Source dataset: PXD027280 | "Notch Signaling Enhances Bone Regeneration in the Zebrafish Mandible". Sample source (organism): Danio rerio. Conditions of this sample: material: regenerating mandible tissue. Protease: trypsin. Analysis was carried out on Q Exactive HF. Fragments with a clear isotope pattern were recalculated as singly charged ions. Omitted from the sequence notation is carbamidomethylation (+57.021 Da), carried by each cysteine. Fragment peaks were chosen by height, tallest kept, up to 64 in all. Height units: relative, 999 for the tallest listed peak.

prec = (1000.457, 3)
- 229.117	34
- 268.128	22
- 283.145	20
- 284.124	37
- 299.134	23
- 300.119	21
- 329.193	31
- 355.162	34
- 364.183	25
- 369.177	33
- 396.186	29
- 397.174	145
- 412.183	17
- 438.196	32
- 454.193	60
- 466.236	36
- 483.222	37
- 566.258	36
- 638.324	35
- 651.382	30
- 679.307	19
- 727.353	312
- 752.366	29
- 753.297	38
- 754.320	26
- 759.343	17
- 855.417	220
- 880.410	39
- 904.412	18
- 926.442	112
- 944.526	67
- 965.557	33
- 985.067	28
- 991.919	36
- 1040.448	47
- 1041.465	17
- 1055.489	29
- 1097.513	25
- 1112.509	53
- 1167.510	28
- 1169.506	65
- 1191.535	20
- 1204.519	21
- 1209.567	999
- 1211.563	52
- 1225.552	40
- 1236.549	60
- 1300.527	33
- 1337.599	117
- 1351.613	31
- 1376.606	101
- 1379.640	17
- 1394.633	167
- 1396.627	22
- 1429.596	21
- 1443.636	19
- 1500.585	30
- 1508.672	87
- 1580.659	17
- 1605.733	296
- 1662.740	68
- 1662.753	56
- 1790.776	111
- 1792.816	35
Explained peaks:
ion	m/z
y3	329.193
y7	727.353
y7²⁺	364.183
y9	855.417
y10	926.442
y11	1055.489
y12	1112.509
y13	1209.567
y16	1508.672
y17	1605.733
y18	1662.753
y30²⁺	1379.640
b4	299.134
b5	396.186
b7	566.258
b11	904.412
b14	1236.549
b15	1337.599
b16	1394.633
b20	1790.776
y13-H2O	1191.535
b16-H2O	1376.606
internal-P[+15.9949]GP	268.128
internal-GEP	284.124
internal-P[+15.9949]GE	300.119
internal-P[+15.9949]GPS	355.162
internal-TGPP[+15.9949]	369.177
internal-P[+15.9949]GPSG	412.183
internal-P[+15.9949]GPP[+15.9949]G	438.196
internal-P[+15.9949]GEPG	454.193
Putative peptide: GAP[+15.9949]GPP[+15.9949]GPSGPQGFTGPP[+15.9949]GEPGEAGAP[+15.9949]GPMGPR (moderate)
Neutral mass: 2998.349 Da